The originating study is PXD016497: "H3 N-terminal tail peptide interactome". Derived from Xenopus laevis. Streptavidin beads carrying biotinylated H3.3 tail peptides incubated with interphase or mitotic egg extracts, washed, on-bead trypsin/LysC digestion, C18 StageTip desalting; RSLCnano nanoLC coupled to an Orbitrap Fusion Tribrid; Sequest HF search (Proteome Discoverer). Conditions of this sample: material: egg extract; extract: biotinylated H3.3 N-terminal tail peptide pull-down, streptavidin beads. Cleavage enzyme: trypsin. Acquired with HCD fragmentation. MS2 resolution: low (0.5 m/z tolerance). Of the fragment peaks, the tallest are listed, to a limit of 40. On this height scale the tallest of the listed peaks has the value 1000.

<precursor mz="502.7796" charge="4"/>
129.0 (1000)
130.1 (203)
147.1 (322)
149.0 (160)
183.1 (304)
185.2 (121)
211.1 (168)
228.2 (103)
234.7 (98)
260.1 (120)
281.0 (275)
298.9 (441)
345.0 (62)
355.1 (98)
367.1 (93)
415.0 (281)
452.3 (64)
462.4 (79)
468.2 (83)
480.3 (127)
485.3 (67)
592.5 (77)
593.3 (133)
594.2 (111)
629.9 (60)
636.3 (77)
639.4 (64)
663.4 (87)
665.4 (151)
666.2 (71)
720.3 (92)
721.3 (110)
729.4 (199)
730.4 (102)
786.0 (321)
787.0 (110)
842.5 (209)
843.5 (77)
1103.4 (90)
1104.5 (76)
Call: VKPLLQANRFDEELHAK (0.99)
PTMs: none
Molecular formula: C90H146N26O26
Precursor mass error: -0.4 ppm
Matched intensity: 45%
Bond coverage: 9 of 16
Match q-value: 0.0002
Order taken from the database: V1-K2, N8-E13, H15-A16
Ion assignments: 129.0 (y(1)-H2O+), 147.1 (y(1)+), 211.1 (b(2)-NH3+), 228.2 (b(2)+), 234.7 (y(4)++), 355.1 (y(3)+), 468.2 (y(4)+), 629.9 (y(10)++), 665.4 (y(11)++), 720.3 (y(12)-H2O++), 729.4 (y(12)++), 786.0 (y(13)++), 842.5 (y(14)++)